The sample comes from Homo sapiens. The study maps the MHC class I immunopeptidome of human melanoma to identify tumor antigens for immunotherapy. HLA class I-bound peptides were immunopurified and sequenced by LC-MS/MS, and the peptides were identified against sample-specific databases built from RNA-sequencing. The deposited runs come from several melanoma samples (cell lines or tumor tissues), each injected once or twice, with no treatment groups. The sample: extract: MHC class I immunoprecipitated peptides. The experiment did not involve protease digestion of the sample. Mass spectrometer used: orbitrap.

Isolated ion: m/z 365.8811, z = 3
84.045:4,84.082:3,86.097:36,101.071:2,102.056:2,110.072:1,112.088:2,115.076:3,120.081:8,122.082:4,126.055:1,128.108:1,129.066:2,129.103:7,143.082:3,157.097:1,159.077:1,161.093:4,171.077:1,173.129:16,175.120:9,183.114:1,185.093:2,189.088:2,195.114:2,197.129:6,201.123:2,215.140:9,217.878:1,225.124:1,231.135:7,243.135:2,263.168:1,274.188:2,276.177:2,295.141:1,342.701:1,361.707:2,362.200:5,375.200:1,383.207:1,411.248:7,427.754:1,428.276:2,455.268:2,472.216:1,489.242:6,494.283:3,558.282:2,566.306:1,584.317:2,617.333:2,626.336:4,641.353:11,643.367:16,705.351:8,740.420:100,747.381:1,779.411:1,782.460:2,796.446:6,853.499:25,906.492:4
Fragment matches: y1 +R at 175.120, y3 +PR at 428.276, y5 +SQ at 643.367, y6 +P at 740.420, y7 +L at 853.499, b2 +EI at 243.135, y3-17 at 411.248, y5-17 at 626.336, y6-18^2 at 361.707, y6-17^2 at 362.200, b2-18 at 225.124, a1 at 102.056, a2 at 215.140, internal-PS-28 at 157.097, internal-PS at 185.093, internal-PSQPR at 566.306, E-18 immonium at 84.045, L/I immonium at 86.097, Q immonium at 101.071, R-17 immonium at 112.088
Peptide candidates:
#1 EILPSQPRR [99%]
PTMs: none
Elemental formula: C47H82N16O14
Calculated mass: 1094.6196 Da
Explained intensity: 63%
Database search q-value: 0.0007
Protein: Amyloid beta precursor protein binding family B member 2 (APBB2, Q92870)
Position in protein: 149-157
Measured neutral mass: 1094.621 Da
Order taken from the database: E1-I2, S5-Q6, P7-R8